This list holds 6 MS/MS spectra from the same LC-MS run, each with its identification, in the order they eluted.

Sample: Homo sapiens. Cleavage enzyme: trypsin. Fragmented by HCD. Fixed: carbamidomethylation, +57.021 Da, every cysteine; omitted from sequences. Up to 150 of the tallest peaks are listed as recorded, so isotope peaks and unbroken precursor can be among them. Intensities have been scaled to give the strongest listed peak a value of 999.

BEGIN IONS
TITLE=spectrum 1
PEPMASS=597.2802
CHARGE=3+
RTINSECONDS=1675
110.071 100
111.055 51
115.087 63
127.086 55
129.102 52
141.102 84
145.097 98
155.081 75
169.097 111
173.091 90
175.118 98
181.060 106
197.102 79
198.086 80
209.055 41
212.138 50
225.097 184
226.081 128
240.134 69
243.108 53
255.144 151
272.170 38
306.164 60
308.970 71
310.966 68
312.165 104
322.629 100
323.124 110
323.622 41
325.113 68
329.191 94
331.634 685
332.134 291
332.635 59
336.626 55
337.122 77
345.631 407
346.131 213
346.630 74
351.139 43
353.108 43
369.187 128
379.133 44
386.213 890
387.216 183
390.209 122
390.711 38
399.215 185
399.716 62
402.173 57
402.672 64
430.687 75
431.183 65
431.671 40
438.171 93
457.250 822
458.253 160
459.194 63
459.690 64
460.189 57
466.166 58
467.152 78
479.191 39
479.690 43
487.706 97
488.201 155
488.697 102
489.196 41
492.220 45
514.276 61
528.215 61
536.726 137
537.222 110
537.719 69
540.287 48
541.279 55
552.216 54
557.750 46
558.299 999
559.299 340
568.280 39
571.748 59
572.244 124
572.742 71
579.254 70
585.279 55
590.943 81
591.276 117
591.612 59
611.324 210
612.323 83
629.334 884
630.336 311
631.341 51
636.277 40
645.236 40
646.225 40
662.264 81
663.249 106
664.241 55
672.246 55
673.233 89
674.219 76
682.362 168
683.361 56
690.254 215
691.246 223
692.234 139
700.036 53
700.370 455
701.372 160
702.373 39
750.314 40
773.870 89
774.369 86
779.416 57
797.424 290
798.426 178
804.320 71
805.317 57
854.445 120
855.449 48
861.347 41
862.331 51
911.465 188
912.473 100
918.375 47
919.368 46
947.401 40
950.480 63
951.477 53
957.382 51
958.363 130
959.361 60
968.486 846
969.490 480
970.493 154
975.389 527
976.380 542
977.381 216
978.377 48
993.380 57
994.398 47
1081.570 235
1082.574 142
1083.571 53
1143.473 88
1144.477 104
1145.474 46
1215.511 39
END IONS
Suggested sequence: [Gln->pyro-Glu]-QNSGDSHLGGGPAATAGGPR - 90%
Theoretical neutral mass: 1788.8139 Da; Measured neutral mass: 1788.819 Da
Peak identities:
- 558.299: y6+
- 386.213: y4+
- 629.334: y7+
- 968.486: y12+
- 457.250: y5+
- 976.380: b11-NH3+
- 975.389: b11-H2O+
- 969.490: y12+ isotope
- 700.370: y8+
- 559.299: y6+ isotope
- 630.336: y7+ isotope
- 797.424: y9+
- 1081.570: y13+
- 691.246: b7-H2O+
- 977.381: b11-NH3+ isotope
- 611.324: y7-H2O+
- 911.465: y11+
- 399.215: y9++
- 225.097: int. SH
- 387.216: y4+ isotope
- 798.426: y9+ isotope
- 682.362: y8-H2O+
- 458.253: y5+ isotope
- 701.372: y8+ isotope
- 488.201: b11-H2O++
- 970.493: y12+ 2nd isotope
- 255.144: y2-NH3+
- 1082.574: y13+ isotope
- 536.726: b12-H2O++
- 369.187: y4-NH3+
- 226.081: b2+
- 572.244: b13-H2O++
- 390.209: y9-H2O++
- 854.445: y10+
- 591.276: precursor-H2O+++
- 169.097: int. PA
- 1144.477: b13-H2O+ isotope
- 312.165: y3-NH3+
- 912.473: y11+ isotope
- 110.071: H immonium
- 145.097: int. AT-CO
- 175.118: y1+
- 329.191: y3+
- 173.091: int. AT
- 773.870: y18-H2O++
- 1143.473: b13-H2O+
- 774.369: y18-H2O++ isotope
- 141.102: int. PA-CO
- 612.323: y7-H2O+ isotope
- 198.086: a2+
- 197.102: int. SH-CO
- 467.152: b5-H2O+
- 155.081: int. GP
- 804.320: b8-H2O+
- 572.742: b13-H2O++ isotope
- 240.134: int. PAA
- 459.690: b10-H2O++
- 950.480: y12-H2O+
- 399.716: y9++ isotope
- 306.164: y7-H2O++
- 591.612: precursor-H2O+++ isotope
- 779.416: y9-H2O+
- 805.317: b8-H2O+ isotope
- 460.189: b10-H2O++ isotope
- 683.361: y8-H2O+ isotope
- 127.086: int. GP-CO
- 1083.571: y13+ 2nd isotope
- 951.477: y12-H2O+ isotope
- 631.341: y7+ 2nd isotope
- 862.331: b9-NH3+
- 855.449: y10+ isotope
- 540.287: y6-H2O+
- 978.377: b11-NH3+ 2nd isotope
- 1145.474: b13-H2O+ 2nd isotope
- 353.108: b4-NH3+
- 209.055: b2-NH3+
- 861.347: b9-H2O+
- 431.671: b9-NH3++
- 702.373: y8+ 2nd isotope
- 272.170: y2+
- 390.711: y9-H2O++ isotope

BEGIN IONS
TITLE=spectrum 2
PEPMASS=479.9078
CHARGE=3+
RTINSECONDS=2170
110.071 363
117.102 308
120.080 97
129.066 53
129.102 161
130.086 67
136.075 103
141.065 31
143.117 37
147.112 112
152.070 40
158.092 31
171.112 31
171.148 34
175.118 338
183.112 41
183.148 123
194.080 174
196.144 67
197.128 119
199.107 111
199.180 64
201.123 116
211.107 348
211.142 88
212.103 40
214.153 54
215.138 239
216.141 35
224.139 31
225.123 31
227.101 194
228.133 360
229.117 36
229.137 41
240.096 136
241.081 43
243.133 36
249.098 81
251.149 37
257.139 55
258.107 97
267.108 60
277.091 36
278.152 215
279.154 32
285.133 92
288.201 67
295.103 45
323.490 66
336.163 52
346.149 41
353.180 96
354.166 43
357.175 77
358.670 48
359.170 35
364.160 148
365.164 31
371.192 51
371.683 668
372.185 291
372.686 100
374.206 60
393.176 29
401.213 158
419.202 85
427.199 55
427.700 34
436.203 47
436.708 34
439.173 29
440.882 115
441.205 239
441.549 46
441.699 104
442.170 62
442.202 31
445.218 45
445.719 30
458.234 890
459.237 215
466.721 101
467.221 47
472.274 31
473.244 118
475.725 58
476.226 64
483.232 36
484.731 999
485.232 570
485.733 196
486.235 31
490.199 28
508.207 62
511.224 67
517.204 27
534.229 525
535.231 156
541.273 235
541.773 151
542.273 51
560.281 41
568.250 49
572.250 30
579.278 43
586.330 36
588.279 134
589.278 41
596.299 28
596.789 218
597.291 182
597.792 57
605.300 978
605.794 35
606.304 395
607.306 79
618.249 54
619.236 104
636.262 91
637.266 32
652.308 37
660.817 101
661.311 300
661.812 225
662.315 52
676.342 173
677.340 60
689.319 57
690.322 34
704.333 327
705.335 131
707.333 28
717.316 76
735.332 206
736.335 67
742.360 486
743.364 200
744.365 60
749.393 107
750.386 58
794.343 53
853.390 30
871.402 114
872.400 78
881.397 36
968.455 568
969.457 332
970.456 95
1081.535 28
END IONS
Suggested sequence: VQQ[Deamidated]LPEHFGPER - 99%
Theoretical neutral mass: 1436.7048 Da; Measured neutral mass: 1436.702 Da
Peak identities:
- 484.731: y8++
- 605.300: y5+
- 458.234: y4+
- 371.683: y6++
- 485.232: y8++ isotope
- 968.455: y8+
- 742.360: y6+
- 606.304: y5+ isotope
- 110.071: H immonium
- 228.133: b2+
- 211.107: b2-NH3+
- 175.118: y1+
- 969.457: y8+ isotope
- 661.311: y11-NH3++
- 372.185: y6++ isotope
- 441.205: y4-NH3+
- 215.138: int. Q[Deamidated]L-CO
- 541.273: y9++
- 661.812: y11-NH3++ isotope
- 596.789: y10-H2O++
- 459.237: y4+ isotope
- 743.364: y6+ isotope
- 485.733: y8++ 2nd isotope
- 227.101: int. PE
- 597.291: y10-H2O++ isotope
- 401.213: y3+
- 541.773: y9++ isotope
- 364.160: int. PEH
- 588.279: y5-NH3+
- 183.148: int. LP-CO
- 871.402: y7+
- 199.107: int. PE-CO
- 660.817: y11-H2O++
- 372.686: y6++ 2nd isotope
- 120.080: F immonium
- 258.107: int. QQ[Deamidated]
- 970.456: y8+ 2nd isotope
- 285.133: int. HF
- 211.142: int. LP
- 249.098: int. EH-H2O
- 607.306: y5+ 2nd isotope
- 872.400: y7+ isotope
- 357.175: b3+
- 511.224: int. PEHF
- 476.226: y8-H2O++ isotope
- 267.108: int. EH
- 744.365: y6+ 2nd isotope
- 475.725: y8-H2O++
- 597.792: y10-H2O++ 2nd isotope
- 427.199: y7-H2O++
- 257.139: int. HF-CO
- 662.315: y11-NH3++ 2nd isotope
- 371.192: int. QQ[Deamidated]L
- 542.273: y9++ 2nd isotope
- 568.250: int. PEHFG
- 436.203: y7++
- 229.137: b2+ isotope
- 589.278: y5-NH3+ isotope
- 346.149: int. PEH-H2O
- 243.133: int. Q[Deamidated]L
- 216.141: int. Q[Deamidated]L-CO isotope
- 605.794: y10++
- 427.700: y7-H2O++ isotope
- 436.708: y7++ isotope
- 365.164: int. PEH isotope
- 486.235: y8++ 3rd isotope
- 158.092: y1-NH3+
- 853.390: y7-H2O+
- 1081.535: y9+

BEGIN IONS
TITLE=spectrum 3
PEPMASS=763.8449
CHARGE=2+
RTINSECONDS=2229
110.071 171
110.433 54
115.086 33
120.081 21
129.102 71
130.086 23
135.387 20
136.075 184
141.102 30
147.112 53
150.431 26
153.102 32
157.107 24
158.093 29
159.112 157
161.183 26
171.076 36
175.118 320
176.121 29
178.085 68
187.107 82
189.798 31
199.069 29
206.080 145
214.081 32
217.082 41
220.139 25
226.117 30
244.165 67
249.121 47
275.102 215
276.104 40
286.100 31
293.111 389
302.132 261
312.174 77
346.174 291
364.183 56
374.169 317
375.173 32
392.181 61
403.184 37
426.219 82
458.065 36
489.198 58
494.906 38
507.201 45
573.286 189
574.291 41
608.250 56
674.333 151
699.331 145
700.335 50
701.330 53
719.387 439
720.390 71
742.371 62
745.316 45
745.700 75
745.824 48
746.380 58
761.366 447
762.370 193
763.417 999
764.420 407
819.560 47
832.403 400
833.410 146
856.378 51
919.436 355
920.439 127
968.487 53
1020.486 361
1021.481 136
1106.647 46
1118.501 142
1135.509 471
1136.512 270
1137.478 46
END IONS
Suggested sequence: [Acetyl]-YSVDTSASTFNHR - 99%
Theoretical neutral mass: 1525.6797 Da; Measured neutral mass: 1525.675 Da
Peak identities:
- 1135.509: y10+
- 761.366: y6+
- 832.403: y7+
- 293.111: b2+
- 1020.486: y9+
- 919.436: y8+
- 175.118: y1+
- 374.169: b3-H2O+
- 1136.512: y10+ isotope
- 302.132: int. SVD
- 275.102: b2-H2O+
- 762.370: y6+ isotope
- 573.286: y4+
- 136.075: Y immonium
- 110.071: H immonium
- 159.112: int. SV-CO
- 674.333: y5+
- 833.410: y7+ isotope
- 206.080: b1+
- 1021.481: y9+ isotope
- 920.439: y8+ isotope
- 426.219: y3+
- 187.107: int. SV
- 312.174: y2+
- 178.085: a1+
- 392.181: b3+
- 489.198: b4-H2O+
- 364.183: a3+
- 608.250: b5+
- 249.121: int. TF
- 507.201: b4+
- 217.082: int. DT
- 574.291: y4+ isotope
- 276.104: b2-H2O+ isotope
- 403.184: int. SVDT
- 375.173: b3-H2O+ isotope
- 158.093: y1-NH3+
- 199.069: int. DT-H2O
- 176.121: y1+ isotope
- 157.107: y1-H2O+
- 120.081: F immonium

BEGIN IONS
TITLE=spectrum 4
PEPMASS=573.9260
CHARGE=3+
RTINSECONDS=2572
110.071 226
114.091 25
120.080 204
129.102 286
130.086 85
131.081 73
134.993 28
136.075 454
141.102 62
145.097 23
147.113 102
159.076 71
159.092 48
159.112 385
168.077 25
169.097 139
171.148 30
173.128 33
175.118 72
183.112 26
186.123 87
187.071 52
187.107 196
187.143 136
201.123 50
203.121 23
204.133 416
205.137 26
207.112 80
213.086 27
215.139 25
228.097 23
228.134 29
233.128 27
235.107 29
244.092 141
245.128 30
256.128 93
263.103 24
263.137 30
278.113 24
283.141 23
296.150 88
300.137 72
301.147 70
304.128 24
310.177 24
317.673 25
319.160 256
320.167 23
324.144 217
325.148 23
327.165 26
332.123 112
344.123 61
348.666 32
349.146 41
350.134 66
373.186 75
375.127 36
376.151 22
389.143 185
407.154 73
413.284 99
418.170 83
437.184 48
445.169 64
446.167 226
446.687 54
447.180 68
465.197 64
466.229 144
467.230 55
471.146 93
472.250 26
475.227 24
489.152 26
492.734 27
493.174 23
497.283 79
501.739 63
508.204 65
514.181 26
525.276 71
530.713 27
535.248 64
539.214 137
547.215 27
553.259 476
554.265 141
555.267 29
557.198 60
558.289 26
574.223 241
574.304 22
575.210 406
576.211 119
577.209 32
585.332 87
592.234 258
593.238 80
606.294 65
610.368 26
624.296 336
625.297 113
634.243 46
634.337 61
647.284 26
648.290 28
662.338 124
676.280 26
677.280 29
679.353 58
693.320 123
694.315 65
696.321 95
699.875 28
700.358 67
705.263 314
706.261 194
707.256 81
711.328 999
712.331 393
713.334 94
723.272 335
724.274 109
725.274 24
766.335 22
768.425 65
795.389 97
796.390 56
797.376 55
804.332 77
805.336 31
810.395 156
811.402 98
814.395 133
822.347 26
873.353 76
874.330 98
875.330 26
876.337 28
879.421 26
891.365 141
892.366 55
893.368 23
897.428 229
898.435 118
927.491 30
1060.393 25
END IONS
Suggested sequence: QGYGGEMVSVSASFDGK at M+1 - 90%
Theoretical neutral mass: 1717.7618 Da; Measured neutral mass: 1718.756 Da (M+1 peak)
Peak identities:
- 711.328: y7+
- 553.259: y5+
- 136.075: Y immonium
- 204.133: y2+
- 712.331: y7+ isotope
- 624.296: y6+
- 723.272: b7+
- 705.263: b7-H2O+
- 129.102: y1-H2O+
- 592.234: b6+
- 319.160: y3+
- 897.428: y9+
- 446.167: b5-NH3+
- 120.080: F immonium
- 187.107: y2-NH3+
- 706.261: b7-H2O+ isotope
- 389.143: b4-NH3+
- 810.395: y8+
- 466.229: y4+
- 244.092: int. GGE
- 891.365: b9-H2O+
- 554.265: y5+ isotope
- 693.320: y7-H2O+
- 898.435: y9+ isotope
- 625.297: y6+ isotope
- 332.123: b3-NH3+
- 724.274: b7+ isotope
- 147.113: y1+
- 811.402: y8+ isotope
- 713.334: y7+ 2nd isotope
- 186.123: y2-H2O+
- 130.086: y1-NH3+
- 207.112: int. SF-CO
- 593.238: b6+ isotope
- 804.332: b8-H2O+
- 131.081: int. SA-CO
- 407.154: int. YGGE
- 159.076: int. SA
- 301.147: y3-H2O+
- 350.134: int. SFD
- 535.248: y5-H2O+
- 892.366: b9-H2O+ isotope
- 467.230: y4+ isotope
- 187.071: int. GE
- 349.146: b3+
- 805.336: b8-H2O+ isotope
- 235.107: int. SF
- 555.267: y5+ 2nd isotope
- 205.137: y2+ isotope
- 822.347: b8+
- 879.421: y9-H2O+
- 168.077: b2-H2O+
- 725.274: b7+ 2nd isotope
- 278.113: int. GYG
- 263.103: int. FD
- 893.368: b9-H2O+ 2nd isotope
- 320.167: y3+ isotope

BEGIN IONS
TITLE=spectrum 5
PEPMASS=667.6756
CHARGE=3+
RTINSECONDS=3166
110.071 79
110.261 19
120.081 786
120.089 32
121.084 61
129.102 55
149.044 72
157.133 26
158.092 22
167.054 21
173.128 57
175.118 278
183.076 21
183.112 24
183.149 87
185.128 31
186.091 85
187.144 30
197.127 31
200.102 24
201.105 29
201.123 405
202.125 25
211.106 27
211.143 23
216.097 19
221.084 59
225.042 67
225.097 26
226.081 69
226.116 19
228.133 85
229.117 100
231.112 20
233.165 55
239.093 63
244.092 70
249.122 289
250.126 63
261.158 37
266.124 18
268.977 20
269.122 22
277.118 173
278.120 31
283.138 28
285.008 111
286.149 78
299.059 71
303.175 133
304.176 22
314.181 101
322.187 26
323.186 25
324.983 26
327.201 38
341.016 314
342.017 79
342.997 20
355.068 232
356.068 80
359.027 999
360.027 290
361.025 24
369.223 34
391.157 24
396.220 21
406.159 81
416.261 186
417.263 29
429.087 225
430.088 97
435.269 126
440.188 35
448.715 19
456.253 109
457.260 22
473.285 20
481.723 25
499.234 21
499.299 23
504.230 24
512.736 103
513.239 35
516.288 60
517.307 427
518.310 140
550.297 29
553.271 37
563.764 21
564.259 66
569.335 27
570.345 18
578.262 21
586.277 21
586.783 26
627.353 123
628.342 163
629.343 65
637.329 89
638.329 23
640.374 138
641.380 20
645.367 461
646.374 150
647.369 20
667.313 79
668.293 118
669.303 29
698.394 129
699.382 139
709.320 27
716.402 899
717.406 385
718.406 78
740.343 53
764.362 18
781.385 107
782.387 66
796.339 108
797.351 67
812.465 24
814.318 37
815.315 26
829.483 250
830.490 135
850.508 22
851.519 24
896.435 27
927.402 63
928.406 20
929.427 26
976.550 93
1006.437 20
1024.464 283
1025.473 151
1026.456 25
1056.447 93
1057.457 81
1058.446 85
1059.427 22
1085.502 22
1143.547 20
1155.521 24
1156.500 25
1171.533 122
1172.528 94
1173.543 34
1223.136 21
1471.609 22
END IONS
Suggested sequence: DLSSHQLNEFLAQTLQR at M+1 - 90%
Theoretical neutral mass: 1999.0123 Da; Measured neutral mass: 2000.005 Da (M+1 peak)
Peak identities:
- 716.402: y6+
- 120.081: F immonium
- 645.367: y5+
- 517.307: y4+
- 201.123: a2+
- 717.406: y6+ isotope
- 249.122: int. EF-CO
- 1024.464: b9+
- 175.118: y1+
- 829.483: y7+
- 416.261: y3+
- 277.118: int. EF
- 628.342: y5-NH3+
- 1025.473: b9+ isotope
- 646.374: y5+ isotope
- 518.310: y4+ isotope
- 699.382: y6-NH3+
- 830.490: y7+ isotope
- 303.175: y2+
- 698.394: y6-H2O+
- 627.353: y5-H2O+
- 1171.533: b10+
- 781.385: b7+
- 512.736: b9++
- 314.181: y5-H2O++
- 229.117: b2+
- 1172.528: b10+ isotope
- 976.550: y8+
- 228.133: int. LN
- 110.071: H immonium
- 718.406: y6+ 2nd isotope
- 286.149: y2-NH3+
- 244.092: int. NE
- 226.081: int. NE-H2O
- 782.387: b7+ isotope
- 629.343: y5-NH3+ isotope
- 250.126: int. EF-CO isotope
- 121.084: F immonium isotope
- 233.165: int. FL-CO
- 261.158: int. FL
- 513.239: b9++ isotope
- 440.188: int. SSHQ
- 185.128: int. LA
- 278.120: int. EF isotope
- 417.263: y3+ isotope
- 211.106: b2-H2O+
- 157.133: int. LA-CO
- 225.097: int. SH
- 323.186: y5++
- 202.125: a2+ isotope
- 391.157: int. NEF
- 200.102: int. AQ
- 812.465: y7-NH3+
- 499.299: y4-H2O+
- 158.092: y1-NH3+
- 304.176: y2+ isotope
- 216.097: int. NE-CO
- 266.124: int. HQ

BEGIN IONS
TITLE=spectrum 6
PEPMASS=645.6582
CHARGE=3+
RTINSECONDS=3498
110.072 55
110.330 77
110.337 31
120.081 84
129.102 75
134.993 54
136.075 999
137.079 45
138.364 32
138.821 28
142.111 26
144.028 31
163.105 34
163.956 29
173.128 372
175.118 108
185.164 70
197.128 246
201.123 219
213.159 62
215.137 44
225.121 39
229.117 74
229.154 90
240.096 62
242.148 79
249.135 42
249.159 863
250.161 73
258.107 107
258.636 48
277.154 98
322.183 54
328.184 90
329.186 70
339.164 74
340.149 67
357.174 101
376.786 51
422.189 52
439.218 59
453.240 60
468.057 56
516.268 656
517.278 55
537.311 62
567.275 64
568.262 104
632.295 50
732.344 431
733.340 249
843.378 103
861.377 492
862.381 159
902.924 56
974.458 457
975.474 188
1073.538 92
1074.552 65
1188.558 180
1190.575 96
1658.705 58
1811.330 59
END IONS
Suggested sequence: YLQEVIDVLETDGHFR at M+1 - 90%
Theoretical neutral mass: 1932.9581 Da; Measured neutral mass: 1933.953 Da (M+1 peak)
Peak identities:
- 136.075: Y immonium
- 249.159: a2+
- 516.268: y4+
- 861.377: y7+
- 974.458: y8+
- 732.344: y6+
- 201.123: int. EV-CO
- 1188.558: y10+
- 862.381: y7+ isotope
- 175.118: y1+
- 258.107: int. QE
- 843.378: y7-H2O+
- 357.174: int. QEV
- 277.154: b2+
- 1073.538: y9+
- 328.184: int. VID
- 120.081: F immonium
- 242.148: int. LQ
- 229.117: int. EV
- 339.164: int. QEV-H2O
- 250.161: a2+ isotope
- 185.164: int. VI-CO
- 213.159: int. VI
- 240.096: int. QE-H2O
- 110.072: H immonium
- 322.183: y2+
- 422.189: y7-H2O++
- 258.636: y4++
- 137.079: Y immonium isotope